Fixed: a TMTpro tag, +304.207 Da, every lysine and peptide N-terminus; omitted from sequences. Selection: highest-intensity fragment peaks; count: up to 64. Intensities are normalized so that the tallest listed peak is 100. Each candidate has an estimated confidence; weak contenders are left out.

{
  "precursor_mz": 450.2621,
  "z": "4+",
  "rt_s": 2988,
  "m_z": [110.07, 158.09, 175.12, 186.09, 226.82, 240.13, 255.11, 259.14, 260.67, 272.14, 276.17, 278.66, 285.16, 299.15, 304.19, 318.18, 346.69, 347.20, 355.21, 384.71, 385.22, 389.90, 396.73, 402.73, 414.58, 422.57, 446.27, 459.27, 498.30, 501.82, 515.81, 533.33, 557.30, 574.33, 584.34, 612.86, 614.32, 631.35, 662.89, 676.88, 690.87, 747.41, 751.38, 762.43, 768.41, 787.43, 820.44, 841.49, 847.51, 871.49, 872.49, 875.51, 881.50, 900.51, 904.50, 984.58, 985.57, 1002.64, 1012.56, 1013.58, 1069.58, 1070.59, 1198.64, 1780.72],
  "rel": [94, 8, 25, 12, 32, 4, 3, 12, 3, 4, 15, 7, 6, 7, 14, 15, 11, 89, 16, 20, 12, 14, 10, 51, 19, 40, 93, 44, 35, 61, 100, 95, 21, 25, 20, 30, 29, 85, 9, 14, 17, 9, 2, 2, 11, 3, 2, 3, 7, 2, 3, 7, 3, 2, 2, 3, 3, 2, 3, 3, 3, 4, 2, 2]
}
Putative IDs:
1) IDDRLIHGQVATR | 99%
Mods: only the fixed ones
Chemical formula: C71[13C]7H133N23[15N]2O23
Precursor error: +0.6 ppm
Bond coverage: 11 of 12
Neutral mass: 1797.019 Da
Fragment ions: imm H = 110.07 | y1-NH3 = 158.09 | y1 = 175.12 | GQ internal = 186.09 | y2-NH3 = 259.14 | DR internal = 272.14 | y2 = 276.17 | y5-H2O^2 = 278.66 | GQV internal = 285.16 | y3 = 347.20 | y7^2 = 384.71 | b7^3 = 389.90 | b4^2 = 402.73 | y11^3 = 422.57 | y4 = 446.27 | b5^2 = 459.27 | DRLI internal = 498.30 | b6^2 = 515.81 | b2 = 533.33 | y5-NH3 = 557.30 | y5 = 574.33 | b7^2 = 584.34 | b8^2 = 612.86 | y6-NH3 = 614.32 | y6 = 631.35 | b9^2 = 676.88 | y12^2 = 690.87 | y7-NH3 = 751.38 | y7 = 768.41 | b4-NH3 = 787.43 | y8 = 881.50 | b5-NH3 = 900.51

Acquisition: The digest was prepared with trypsin. The measurements were made on Orbitrap Fusion Lumos.